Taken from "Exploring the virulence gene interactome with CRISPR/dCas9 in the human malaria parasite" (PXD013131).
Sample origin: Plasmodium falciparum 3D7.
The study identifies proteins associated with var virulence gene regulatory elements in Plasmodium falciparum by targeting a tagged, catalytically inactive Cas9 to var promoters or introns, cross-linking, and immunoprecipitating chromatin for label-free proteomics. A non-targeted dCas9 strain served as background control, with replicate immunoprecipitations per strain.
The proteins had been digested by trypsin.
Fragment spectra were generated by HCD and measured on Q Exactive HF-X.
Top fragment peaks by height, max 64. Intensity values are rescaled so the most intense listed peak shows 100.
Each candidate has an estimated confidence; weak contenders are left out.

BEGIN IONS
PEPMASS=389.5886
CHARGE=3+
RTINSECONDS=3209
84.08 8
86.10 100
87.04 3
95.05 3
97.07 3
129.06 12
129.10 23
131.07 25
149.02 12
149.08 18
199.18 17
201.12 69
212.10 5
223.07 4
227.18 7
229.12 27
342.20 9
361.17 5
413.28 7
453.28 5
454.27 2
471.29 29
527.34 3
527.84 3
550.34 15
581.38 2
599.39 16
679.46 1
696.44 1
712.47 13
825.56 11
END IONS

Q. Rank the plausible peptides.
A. IDILIKPNLK 0.99

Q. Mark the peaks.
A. immonium L/I (86.10); a2 (201.12); y4 (471.29); b2 (229.12); y1-H2O (129.10); IL-CO internal (199.18); y5 (599.39); y6 (712.47); y7 (825.56); b3 (342.20); immonium K-NH3 (84.08); IL internal (227.18); y7^2 (413.28); PN internal (212.10); y4-H2O (453.28); y9^2+i (527.84); y9^2 (527.34); y4-NH3 (454.27)

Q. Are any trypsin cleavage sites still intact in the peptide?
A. None were missed.

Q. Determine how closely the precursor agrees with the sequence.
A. A theoretical m/z of 389.5884 puts the error at +0.4 ppm.